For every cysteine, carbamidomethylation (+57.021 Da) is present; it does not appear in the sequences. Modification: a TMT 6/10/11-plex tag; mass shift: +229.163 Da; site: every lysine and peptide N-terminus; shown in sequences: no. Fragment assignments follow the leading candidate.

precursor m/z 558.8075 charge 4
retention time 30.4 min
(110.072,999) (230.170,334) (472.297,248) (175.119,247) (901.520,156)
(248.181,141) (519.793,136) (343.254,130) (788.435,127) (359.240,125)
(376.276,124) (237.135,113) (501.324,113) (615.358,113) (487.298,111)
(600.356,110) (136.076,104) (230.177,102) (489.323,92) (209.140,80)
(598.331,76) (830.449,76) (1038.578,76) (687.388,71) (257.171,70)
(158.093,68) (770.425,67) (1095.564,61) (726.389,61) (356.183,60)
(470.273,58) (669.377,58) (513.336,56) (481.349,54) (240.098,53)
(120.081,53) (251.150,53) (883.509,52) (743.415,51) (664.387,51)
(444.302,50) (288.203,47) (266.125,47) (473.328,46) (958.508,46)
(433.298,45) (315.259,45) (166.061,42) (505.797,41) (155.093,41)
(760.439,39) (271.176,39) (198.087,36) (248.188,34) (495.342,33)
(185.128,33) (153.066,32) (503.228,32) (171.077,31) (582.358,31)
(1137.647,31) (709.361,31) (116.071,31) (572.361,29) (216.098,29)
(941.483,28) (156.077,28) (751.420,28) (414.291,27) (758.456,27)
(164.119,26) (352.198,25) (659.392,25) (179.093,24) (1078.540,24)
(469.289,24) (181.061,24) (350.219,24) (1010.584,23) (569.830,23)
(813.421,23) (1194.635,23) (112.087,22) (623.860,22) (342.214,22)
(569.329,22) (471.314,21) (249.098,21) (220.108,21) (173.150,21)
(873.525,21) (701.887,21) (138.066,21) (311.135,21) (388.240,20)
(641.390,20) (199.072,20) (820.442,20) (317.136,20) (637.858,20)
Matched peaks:
m/z 110.07: H immonium
m/z 112.09: R-NH3 immonium
m/z 158.09: y1-NH3
m/z 175.12: y1
m/z 185.13: int(AL)
m/z 198.09: int(QS-H2O)
m/z 209.14: int(HV-CO)
m/z 216.10: int(QS)
m/z 230.17: whole tag
m/z 237.14: int(HV)
m/z 251.15: int(LH)
m/z 266.13: int(HQ)
m/z 271.18: y2-NH3
m/z 288.20: y2
m/z 315.26: a1
m/z 342.21: y3-NH3
m/z 343.25: b1
m/z 350.22: int(LHV)
m/z 352.20: int(TLH)
m/z 359.24: y3
m/z 444.30: a2
m/z 469.29: y4-H2O
m/z 470.27: y4-NH3
m/z 472.30: b2
m/z 487.30: y4
m/z 519.79: b7++
m/z 569.33: b8++
m/z 569.83: b8++ isotope
m/z 572.36: a3
m/z 598.33: y5-NH3
m/z 600.36: b3
m/z 615.36: y5
m/z 637.86: b9++
m/z 659.39: a4
m/z 669.38: b4-H2O
m/z 687.39: b4
m/z 701.89: b10++
m/z 726.39: y6-NH3
m/z 743.42: y6
m/z 760.44: a5
m/z 770.43: b5-H2O
m/z 788.44: b5
m/z 813.42: y7-NH3
m/z 830.45: y7
m/z 873.53: a6
m/z 883.51: b6-H2O
m/z 901.52: b6
m/z 941.48: y8-NH3
m/z 958.51: y8
m/z 1010.58: a7
m/z 1038.58: b7
m/z 1078.54: y9-NH3
m/z 1095.56: y9
m/z 1137.65: b8
m/z 1194.64: y10
Candidate: LEQSTLHVHQSQQQALR [0.99]
Monoisotopic mass: 2231.1974 Da | Mass error: +1.6 ppm | Explained intensity: 70% | Source protein: GH3 domain-containing protein (GHDC, Q8N2G8) | Residues: 55-71

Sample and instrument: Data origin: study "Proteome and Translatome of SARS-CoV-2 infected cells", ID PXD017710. This one is from Homo sapiens. Human cells were infected with SARS-CoV-2 and their proteome and translatome were profiled at 2, 6, 10 and 24 hours after infection. Samples were multiplexed with TMT labelling, with a bridge channel of control sample, and the pooled multiplex was fractionated by high-pH reversed-phase chromatography. Conditions of this sample: run type: fraction series; material: cells; fraction: 8. Proteins were cut into peptides with trypsin. Note that the data were acquired on Q Exactive HF with HCD fragmentation.